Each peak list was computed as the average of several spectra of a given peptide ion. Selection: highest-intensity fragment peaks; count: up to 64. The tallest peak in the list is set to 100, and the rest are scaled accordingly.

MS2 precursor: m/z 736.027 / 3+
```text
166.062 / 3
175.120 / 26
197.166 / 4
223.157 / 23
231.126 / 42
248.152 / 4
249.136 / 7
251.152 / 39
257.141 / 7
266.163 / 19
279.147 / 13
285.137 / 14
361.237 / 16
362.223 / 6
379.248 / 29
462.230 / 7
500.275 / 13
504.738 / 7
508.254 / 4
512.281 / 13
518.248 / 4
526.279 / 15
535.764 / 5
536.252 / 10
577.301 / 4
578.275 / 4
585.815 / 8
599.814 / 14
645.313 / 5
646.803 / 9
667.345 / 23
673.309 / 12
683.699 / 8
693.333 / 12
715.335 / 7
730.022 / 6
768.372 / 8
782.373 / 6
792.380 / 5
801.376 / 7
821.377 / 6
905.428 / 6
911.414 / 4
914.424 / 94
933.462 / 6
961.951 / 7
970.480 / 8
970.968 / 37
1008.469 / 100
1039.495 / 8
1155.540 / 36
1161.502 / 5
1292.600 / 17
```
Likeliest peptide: KHLPEATHHFPEDYITDR
Probability correct: 0.99
PTMs: none
Formula: C99H144N28O30
Share of listed intensity explained: 77%
Backbone bonds with an ion: 12 of 17
Peak labels: 175.120 [y1] | 667.345 [y5] | 782.373 [y6] | 911.414 [y7] | 1008.469 [y8] | 504.738 [y8(2+)] | 1155.540 [y9] | 578.275 [y9(2+)] | 1292.600 [y10] | 646.803 [y10(2+)] | 715.335 [y11(2+)] | 801.376 [y13(2+)] | 914.424 [y15(2+)] | 970.968 [y16(2+)] | 1039.495 [y17(2+)] | 693.333 [y17(3+)] | 266.163 [b2] | 379.248 [b3] | 526.279 [b9(2+)] | 599.814 [b10(2+)] | 248.152 [b2-18] | 249.136 [b2-17] | 361.237 [b3-18] | 362.223 [b3-17] | 730.022 [precursor-18(3+)] | 223.157 [HL-28 internal] | 251.152 [HL internal] | 257.141 [HF-28 internal] | 285.137 [HF internal] | 536.252 [PEATH internal] | 673.309 [PEATHH internal]

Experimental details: The sample was taken from Escherichia coli. MS/MS fragmentation: HCD.